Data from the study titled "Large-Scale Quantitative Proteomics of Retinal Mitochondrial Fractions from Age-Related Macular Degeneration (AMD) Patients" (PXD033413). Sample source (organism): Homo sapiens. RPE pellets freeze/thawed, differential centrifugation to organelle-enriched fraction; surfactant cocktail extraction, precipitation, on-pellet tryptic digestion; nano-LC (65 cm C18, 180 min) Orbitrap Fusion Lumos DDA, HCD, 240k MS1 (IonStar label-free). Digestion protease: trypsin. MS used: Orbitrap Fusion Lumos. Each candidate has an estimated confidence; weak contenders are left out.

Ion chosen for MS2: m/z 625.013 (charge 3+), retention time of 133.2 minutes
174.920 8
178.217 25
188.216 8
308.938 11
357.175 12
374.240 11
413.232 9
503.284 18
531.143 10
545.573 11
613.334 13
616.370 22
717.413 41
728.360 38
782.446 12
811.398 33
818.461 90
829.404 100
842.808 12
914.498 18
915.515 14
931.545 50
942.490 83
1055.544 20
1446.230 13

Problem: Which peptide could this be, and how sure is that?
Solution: RILDDDTIITTLENLK (0.99)

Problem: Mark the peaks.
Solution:
- 374.240: y3
- 503.284: y4
- 616.370: y5
- 717.413: y6
- 818.461: y7
- 931.545: y8
- 613.334: b5
- 728.360: b6
- 829.404: b7
- 942.490: b8
- 811.398: b7-H2O
- 914.498: a8
- 357.175: int(LEN)

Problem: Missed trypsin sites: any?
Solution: Missed after R1; count 1.